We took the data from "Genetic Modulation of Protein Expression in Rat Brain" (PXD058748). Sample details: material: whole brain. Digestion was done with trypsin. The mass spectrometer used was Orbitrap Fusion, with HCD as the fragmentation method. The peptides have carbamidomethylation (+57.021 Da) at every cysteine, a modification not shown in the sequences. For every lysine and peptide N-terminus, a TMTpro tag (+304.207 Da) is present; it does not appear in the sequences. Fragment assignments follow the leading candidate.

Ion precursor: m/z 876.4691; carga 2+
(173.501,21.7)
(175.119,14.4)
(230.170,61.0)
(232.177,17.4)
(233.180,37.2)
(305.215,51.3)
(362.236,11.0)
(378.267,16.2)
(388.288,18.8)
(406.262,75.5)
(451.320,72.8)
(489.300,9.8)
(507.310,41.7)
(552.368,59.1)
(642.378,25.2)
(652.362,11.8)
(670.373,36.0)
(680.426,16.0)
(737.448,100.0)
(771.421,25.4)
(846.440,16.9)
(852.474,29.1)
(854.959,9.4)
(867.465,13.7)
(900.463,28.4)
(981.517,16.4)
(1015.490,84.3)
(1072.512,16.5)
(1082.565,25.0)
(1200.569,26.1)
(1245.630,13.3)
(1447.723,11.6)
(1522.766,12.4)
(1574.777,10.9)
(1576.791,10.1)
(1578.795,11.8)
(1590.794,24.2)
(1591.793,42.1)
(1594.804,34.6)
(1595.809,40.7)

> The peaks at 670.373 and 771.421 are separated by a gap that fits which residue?
The step is 101.048; threonine (T) has residue mass 101.048 and matches it.

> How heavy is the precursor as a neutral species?
That works out to 1750.924 Da: (m/z − 1.00728) × 2.

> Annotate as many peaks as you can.
whole tag at 305.215, a1 at 378.267, b1 at 406.262, y1 at 451.320, b2-H2O at 489.300, b2 at 507.310, y2 at 552.368, a3 at 642.378, b3-H2O at 652.362, b3 at 670.373, y3 at 680.426, y4 at 737.448, b4 at 771.421, y5 at 852.474, prec-H2O++ at 867.465, b5 at 900.463, y6 at 981.517, b6 at 1015.490, b7 at 1072.512, y7 at 1082.565, b8 at 1200.569, y8 at 1245.630

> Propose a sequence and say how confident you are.
TTYTEDGQTK (secure)

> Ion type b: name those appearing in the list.
b1, b2, b3, b4, b5, b6, b7 and b8.

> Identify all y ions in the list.
y1, y2, y3, y4, y5, y6, y7 and y8.

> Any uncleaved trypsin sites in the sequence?
None were missed.

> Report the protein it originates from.
Glutamyl aminopeptidase (Enpep, P50123), residues 198 to 207; it is shared, with other genes numbering 1.